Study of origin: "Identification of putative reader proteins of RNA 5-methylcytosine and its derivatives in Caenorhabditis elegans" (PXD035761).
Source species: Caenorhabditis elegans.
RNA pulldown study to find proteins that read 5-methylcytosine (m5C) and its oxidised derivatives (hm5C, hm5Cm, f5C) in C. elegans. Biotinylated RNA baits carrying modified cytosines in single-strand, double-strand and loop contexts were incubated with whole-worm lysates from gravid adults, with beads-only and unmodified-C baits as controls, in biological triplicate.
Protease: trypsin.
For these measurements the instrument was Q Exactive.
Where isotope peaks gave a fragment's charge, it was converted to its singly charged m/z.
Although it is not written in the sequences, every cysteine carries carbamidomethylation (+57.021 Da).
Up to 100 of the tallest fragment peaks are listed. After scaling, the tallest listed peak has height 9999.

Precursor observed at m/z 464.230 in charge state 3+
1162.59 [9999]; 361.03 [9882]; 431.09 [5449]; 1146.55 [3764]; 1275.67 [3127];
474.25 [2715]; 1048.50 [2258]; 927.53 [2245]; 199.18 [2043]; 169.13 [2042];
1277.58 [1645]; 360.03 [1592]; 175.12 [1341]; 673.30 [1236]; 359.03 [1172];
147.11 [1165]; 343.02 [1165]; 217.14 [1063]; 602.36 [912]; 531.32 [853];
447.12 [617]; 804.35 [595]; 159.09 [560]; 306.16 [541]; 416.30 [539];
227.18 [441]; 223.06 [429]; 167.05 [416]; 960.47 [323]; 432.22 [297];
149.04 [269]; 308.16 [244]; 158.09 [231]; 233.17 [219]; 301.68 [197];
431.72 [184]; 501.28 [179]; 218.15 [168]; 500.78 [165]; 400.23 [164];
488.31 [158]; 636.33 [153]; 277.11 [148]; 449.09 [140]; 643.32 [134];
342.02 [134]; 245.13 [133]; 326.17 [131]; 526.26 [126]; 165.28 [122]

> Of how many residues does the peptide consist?
It has 11 residues.

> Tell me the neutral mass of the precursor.
Computed: 1389.668 Da. Method: (m/z − 1.00728) × 3.

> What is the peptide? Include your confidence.
IMWSQRDPAMR
Estimated probability: 0.99
Also possible: none close

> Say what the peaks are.
y1-NH3 = 158.09, W immonium = 159.09, y1 = 175.12, a2 = 217.14, b2 = 245.13, y2 = 306.16, y4 = 474.25, y8 = 960.47, y9 = 1146.55, y10 = 1277.58

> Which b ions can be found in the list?
b2.